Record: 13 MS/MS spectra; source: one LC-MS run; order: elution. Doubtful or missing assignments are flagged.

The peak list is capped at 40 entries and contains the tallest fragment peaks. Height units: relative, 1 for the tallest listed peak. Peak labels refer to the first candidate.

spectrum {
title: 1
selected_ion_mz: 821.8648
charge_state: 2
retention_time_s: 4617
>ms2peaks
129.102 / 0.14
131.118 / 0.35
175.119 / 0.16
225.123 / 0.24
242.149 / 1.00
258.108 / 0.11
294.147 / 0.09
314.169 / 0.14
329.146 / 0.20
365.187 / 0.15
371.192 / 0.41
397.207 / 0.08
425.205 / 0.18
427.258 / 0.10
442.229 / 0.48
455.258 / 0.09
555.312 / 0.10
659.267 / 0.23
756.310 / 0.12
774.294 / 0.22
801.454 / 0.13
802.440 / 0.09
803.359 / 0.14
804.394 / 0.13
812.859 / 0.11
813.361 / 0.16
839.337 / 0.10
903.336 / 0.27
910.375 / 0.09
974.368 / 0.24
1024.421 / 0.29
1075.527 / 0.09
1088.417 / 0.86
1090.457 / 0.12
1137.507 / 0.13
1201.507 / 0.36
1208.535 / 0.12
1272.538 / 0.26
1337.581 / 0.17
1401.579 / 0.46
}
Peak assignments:
mz,ion
129.102,y1-H2O
225.123,b2-NH3
242.149,b2
258.108,internal QE
314.169,internal EAI
329.146,internal QEA
371.192,b3
425.205,b4-NH3
442.229,b4
555.312,b5
659.267,y5
756.310,y13-H2O²⁺
774.294,y6
812.859,p-H2O²⁺
813.361,p-H2O²⁺+i
903.336,y7
974.368,y8
1088.417,y9
1201.507,y10
1272.538,y11
1401.579,y12
Suggested sequence: LQEAINAEDYDAM(+31.99)K
Estimated confidence: probable

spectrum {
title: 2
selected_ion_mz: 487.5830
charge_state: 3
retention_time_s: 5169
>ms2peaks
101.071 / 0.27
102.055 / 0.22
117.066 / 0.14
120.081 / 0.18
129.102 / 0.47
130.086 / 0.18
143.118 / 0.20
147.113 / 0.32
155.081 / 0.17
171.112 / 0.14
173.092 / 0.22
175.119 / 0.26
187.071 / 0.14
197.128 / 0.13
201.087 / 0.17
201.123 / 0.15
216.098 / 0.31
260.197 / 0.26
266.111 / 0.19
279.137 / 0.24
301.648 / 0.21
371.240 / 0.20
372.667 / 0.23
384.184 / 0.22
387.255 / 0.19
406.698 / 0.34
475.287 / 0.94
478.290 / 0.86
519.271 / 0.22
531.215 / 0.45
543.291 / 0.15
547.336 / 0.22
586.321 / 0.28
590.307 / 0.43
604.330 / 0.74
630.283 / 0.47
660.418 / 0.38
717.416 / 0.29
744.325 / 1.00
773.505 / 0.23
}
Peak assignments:
mz,ion
101.071,Q immonium
102.055,E immonium
117.066,a1
129.102,y1-H2O
130.086,y1-NH3
147.113,y1
216.098,internal SQ
260.197,y2
266.111,b4²⁺
372.667,b6²⁺
475.287,y4
531.215,b4
586.321,y5-H2O
604.330,y5
630.283,b5
717.416,y6
744.325,b6
Suggested sequence: (+57.02)-SDRDVNLESQLK
Estimated confidence: favoured

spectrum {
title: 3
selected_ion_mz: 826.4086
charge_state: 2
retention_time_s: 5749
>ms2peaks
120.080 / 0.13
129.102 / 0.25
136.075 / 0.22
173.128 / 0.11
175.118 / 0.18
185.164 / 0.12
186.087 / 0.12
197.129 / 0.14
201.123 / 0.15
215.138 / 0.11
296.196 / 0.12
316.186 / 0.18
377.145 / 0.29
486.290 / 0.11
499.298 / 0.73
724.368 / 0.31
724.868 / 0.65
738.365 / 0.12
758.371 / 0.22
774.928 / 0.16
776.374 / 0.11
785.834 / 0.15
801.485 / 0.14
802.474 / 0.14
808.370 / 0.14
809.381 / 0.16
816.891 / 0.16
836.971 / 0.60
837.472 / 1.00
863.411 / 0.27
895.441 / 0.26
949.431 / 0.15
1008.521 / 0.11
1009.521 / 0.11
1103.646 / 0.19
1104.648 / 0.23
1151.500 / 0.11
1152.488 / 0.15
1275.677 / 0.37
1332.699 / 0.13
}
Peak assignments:
mz,ion
175.118,y1
499.298,y4
724.368,y13²⁺
724.868,y13²⁺+i
758.371,y7
816.891,p-NH3²⁺
895.441,y8
949.431,b9
1008.521,y9
1009.521,y9+i
1151.500,b11
Suggested sequence: SDPDNLLHGSDPQVR via the M+2 peak
Estimated confidence: probable

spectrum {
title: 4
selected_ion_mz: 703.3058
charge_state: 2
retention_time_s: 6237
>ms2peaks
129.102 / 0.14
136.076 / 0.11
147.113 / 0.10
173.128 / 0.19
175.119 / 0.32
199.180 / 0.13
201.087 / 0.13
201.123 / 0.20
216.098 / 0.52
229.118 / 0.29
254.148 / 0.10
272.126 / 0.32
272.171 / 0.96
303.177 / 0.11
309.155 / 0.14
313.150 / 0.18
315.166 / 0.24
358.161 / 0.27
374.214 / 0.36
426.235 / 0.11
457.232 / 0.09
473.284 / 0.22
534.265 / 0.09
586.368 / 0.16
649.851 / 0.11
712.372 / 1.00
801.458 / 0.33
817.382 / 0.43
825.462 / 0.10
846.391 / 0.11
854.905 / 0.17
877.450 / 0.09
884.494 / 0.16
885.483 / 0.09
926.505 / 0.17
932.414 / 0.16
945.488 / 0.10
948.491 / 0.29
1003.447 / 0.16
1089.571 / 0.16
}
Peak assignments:
mz,ion
175.119,y1
201.087,b2
272.126,b3
272.171,y2
534.265,y4
817.382,y7
932.414,y8
1003.447,y9
Suggested sequence: EAAMADPAN(+0.98)FDPR
Estimated confidence: probable

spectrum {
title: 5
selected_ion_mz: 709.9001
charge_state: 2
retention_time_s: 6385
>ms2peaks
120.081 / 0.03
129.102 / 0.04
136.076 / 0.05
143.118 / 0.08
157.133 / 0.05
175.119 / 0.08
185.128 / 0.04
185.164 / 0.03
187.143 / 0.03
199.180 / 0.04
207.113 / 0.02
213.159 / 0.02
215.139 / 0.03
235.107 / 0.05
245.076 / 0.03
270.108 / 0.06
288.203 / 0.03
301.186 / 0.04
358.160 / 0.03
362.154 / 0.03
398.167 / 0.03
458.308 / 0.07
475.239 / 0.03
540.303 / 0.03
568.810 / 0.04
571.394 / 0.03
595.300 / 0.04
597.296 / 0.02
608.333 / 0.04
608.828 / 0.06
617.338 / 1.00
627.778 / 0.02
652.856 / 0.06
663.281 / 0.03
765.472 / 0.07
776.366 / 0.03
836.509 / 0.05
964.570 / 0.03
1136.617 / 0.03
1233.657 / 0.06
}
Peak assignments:
mz,ion
157.133,a2
175.119,y1
185.128,b2
270.108,internal PGD
288.203,y2
398.167,internal PGDQ
458.308,y4
540.303,y10²⁺
568.810,y11²⁺
571.394,y5
608.333,y12-H2O²⁺
608.828,y12-NH3²⁺
617.338,y12²⁺
652.856,y13²⁺
765.472,y7
836.509,y8
964.570,y9
1136.617,y11
Suggested sequence: LAPGDQAGHIGILR via the M+1 peak
Estimated confidence: secure

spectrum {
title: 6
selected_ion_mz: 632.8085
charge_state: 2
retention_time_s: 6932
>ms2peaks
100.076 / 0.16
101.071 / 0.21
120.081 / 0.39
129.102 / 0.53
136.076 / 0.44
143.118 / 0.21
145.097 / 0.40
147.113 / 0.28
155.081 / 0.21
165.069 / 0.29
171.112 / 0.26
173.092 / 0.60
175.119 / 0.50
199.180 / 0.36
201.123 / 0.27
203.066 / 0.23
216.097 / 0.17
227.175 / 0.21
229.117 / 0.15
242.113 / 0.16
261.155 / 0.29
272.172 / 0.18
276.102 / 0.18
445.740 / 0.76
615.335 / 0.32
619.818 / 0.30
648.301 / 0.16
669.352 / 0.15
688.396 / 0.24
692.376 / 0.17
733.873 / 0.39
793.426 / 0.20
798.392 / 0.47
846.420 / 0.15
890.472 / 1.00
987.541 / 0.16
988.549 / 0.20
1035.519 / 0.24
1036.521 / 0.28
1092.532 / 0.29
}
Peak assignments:
mz,ion
120.081,F immonium
145.097,a2
155.081,b2-H2O
173.092,b2
175.119,y1
242.113,b3-H2O
445.740,y8²⁺
692.376,y6
793.426,y7
890.472,y8
1092.532,y10
Suggested sequence: ATSDPTS(+27.99)AAFLR
Estimated confidence: outside chance

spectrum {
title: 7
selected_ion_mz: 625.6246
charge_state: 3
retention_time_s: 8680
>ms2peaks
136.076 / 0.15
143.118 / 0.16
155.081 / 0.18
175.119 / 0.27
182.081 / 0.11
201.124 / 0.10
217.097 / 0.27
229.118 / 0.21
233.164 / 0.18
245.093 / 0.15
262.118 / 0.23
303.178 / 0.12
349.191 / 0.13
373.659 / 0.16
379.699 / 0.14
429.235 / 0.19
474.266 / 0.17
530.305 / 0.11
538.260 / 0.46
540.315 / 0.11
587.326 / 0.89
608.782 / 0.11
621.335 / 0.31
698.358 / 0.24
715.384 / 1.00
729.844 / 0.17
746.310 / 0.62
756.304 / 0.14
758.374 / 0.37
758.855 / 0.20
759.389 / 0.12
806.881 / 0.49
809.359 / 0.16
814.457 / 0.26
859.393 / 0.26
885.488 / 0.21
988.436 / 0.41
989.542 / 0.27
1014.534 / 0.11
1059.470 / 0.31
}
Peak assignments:
mz,ion
175.119,y1
245.093,b2-NH3
262.118,b2
379.699,y6²⁺
429.235,y7²⁺
474.266,y4
538.260,y14³⁺
608.782,y10²⁺
621.335,y5
729.844,y12²⁺
806.881,y14²⁺
Suggested sequence: FNPGLEDEDVHFAVER via the M+1 peak
Estimated confidence: favoured
Also possible: FN(+0.98)PGLEDEDVHFAVER, outside chance

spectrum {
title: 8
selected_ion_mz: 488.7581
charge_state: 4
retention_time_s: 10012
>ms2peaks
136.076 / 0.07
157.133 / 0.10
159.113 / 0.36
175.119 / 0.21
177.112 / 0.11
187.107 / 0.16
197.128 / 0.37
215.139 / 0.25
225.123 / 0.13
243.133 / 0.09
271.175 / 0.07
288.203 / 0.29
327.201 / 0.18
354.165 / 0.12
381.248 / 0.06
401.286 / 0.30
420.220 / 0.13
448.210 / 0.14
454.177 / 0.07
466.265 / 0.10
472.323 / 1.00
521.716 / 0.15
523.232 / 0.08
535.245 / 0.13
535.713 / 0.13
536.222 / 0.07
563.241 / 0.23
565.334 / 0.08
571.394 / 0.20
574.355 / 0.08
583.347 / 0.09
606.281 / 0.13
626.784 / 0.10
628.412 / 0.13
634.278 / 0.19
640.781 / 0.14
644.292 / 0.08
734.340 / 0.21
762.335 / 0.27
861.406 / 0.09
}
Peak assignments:
mz,ion
175.119,y1
215.139,a2
225.123,b2-H2O
243.133,b2
271.175,y2-NH3
288.203,y2
354.165,b3-H2O
401.286,y3
472.323,y4
571.394,y5
628.412,y6
Suggested sequence: EIELEDHIENTGVALIR via the M+1 peak
Estimated confidence: probable

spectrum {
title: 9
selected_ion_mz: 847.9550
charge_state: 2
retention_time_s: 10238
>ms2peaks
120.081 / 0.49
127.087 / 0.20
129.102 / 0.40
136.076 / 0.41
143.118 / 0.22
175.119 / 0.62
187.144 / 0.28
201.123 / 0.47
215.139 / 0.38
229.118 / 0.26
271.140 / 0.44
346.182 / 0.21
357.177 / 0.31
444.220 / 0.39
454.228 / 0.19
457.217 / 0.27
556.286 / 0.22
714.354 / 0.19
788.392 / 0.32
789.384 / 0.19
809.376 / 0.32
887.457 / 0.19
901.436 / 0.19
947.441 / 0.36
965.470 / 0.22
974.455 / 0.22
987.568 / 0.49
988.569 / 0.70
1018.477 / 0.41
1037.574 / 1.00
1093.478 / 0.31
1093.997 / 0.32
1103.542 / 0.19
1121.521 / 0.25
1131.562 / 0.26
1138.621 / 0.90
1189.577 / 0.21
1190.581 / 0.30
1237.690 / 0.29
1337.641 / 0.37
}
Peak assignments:
mz,ion
175.119,y1
271.140,b3
444.220,y4
457.217,b4
556.286,b5
714.354,y7
1037.574,y10
1138.621,y11
1237.690,y12
Suggested sequence: AAQWVTPLLAAQPGDR via the M+1 peak
Estimated confidence: probable

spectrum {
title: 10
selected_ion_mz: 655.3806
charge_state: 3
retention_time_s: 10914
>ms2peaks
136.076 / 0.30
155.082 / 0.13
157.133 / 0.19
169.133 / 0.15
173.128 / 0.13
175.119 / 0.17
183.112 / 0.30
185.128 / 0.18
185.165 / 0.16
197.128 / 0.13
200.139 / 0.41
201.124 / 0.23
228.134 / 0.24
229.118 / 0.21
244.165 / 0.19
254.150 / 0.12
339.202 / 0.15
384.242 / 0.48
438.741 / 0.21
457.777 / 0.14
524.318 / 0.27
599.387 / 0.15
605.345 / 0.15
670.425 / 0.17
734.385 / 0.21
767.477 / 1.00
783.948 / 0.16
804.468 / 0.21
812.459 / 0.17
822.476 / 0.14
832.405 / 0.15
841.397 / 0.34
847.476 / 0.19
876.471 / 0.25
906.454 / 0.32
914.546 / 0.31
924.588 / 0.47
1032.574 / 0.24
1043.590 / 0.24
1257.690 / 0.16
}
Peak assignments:
mz,ion
155.082,internal GP
169.133,internal PV-CO
197.128,internal PV
200.139,a2
201.124,internal LD-CO
228.134,b2
229.118,internal LD
244.165,y2
254.150,internal GPV
384.242,y7²⁺
457.777,y8²⁺
524.318,internal PAGK(+57.02)L
599.387,y5
670.425,y6
767.477,y7
783.948,y14²⁺
804.468,b8-H2O
812.459,y15²⁺
822.476,b8
914.546,y8
1032.574,b10-H2O
1043.590,y9
1257.690,y11
Suggested sequence: QVIGPVLDVEFPAGK(+57.02)LPK
Estimated confidence: favoured

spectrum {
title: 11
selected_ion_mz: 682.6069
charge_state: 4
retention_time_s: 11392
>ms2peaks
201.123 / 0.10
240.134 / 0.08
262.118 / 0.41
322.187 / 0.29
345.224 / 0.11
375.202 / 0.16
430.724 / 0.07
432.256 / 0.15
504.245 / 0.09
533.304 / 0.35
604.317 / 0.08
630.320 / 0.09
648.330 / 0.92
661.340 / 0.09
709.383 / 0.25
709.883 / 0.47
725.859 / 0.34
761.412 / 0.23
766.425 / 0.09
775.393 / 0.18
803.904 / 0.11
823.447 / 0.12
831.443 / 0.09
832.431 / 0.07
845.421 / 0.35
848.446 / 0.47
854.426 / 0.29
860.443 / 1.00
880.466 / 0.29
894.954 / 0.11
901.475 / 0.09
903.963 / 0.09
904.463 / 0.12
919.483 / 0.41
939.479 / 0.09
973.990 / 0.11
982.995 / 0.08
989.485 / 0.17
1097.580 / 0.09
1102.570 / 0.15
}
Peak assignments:
mz,ion
201.123,internal TV
262.118,internal FN
345.224,y3
432.256,y4
533.304,y5
604.317,b9²⁺
630.320,y6-H2O
648.330,y6
661.340,b10²⁺
725.859,b11²⁺
761.412,y7
775.393,b12²⁺
803.904,b13²⁺
845.421,b14-H2O²⁺
848.446,y8
854.426,b14²⁺
894.954,b15-H2O²⁺
901.475,y9-H2O
903.963,b15²⁺
904.463,b15²⁺+i
919.483,y9
939.479,b16²⁺
973.990,b17-H2O²⁺
982.995,b17²⁺
1102.570,y11-NH3
Suggested sequence: IKRPESYWFNEVGTVASIDTSGIR via the M+2 peak
Estimated confidence: secure

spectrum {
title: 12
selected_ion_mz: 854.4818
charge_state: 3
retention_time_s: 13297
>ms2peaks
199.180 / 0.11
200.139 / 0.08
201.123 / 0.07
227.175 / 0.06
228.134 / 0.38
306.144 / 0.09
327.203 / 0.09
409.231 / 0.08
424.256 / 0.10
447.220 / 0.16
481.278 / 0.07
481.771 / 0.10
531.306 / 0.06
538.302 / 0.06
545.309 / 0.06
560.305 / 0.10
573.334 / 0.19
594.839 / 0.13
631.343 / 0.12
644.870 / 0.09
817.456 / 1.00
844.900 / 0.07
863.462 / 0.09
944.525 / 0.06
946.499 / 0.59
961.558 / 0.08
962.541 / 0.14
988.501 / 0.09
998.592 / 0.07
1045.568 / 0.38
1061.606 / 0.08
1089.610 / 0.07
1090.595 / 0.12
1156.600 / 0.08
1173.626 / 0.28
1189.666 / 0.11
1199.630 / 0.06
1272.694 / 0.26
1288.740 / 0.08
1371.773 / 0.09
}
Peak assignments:
mz,ion
200.139,a2
201.123,internal LS
228.134,b2
327.203,internal VQV
409.231,y7²⁺
424.256,b4
538.302,b5
573.334,y5
817.456,y7
944.525,b10-NH3
946.499,y8
1045.568,y9
1061.606,a11
1089.610,b11
1156.600,y10-NH3
1173.626,y10
1272.694,y11
1371.773,y12
Suggested sequence: INPVNGPLGVQVVVQVEPFPTLSR via the M+2 peak
Estimated confidence: uncertain
Also possible: INPVN(+0.98)GPLGVQVVVQVEPFPTLSR via the M+1 peak, uncertain

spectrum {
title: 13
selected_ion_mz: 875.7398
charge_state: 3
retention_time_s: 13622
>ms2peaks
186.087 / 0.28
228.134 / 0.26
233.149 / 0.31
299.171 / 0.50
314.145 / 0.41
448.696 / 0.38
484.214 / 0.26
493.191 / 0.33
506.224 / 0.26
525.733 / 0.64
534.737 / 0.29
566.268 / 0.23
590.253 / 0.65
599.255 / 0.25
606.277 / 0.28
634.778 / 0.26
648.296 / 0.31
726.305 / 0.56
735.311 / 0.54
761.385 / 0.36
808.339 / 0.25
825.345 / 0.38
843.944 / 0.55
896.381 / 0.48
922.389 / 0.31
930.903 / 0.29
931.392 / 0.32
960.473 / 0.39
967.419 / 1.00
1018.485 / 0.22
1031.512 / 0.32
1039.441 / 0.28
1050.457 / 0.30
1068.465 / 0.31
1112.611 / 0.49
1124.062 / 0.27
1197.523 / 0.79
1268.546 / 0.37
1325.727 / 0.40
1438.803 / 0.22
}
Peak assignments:
mz,ion
186.087,internal AN
228.134,internal IN
233.149,y2
299.171,internal AIN
448.696,b9²⁺
484.214,b10²⁺
525.733,b11-H2O²⁺
534.737,b11²⁺
566.268,b5
590.253,b12-H2O²⁺
599.255,b12²⁺
634.778,b13²⁺
726.305,b15-H2O²⁺
735.311,b15²⁺
808.339,b16-NH3²⁺
825.345,b8
896.381,b9
922.389,b18-NH3²⁺
930.903,b18²⁺
967.419,b10
1039.441,b20-NH3²⁺
1050.457,b11-H2O
1068.465,b11
1197.523,b12
1268.546,b13
Suggested sequence: (+57.02)-SNHGLSGDAATEANSYIDYAINALT
Estimated confidence: outside chance
Also possible: SNH(+57.02)GLSGDAATEANSYIDYAINALT, outside chance

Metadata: Conditions of this sample: organism: Synechococcus; treatment: cyanophage infection. Enzyme: trypsin. Instrument: Q Exactive (fragmentation by HCD).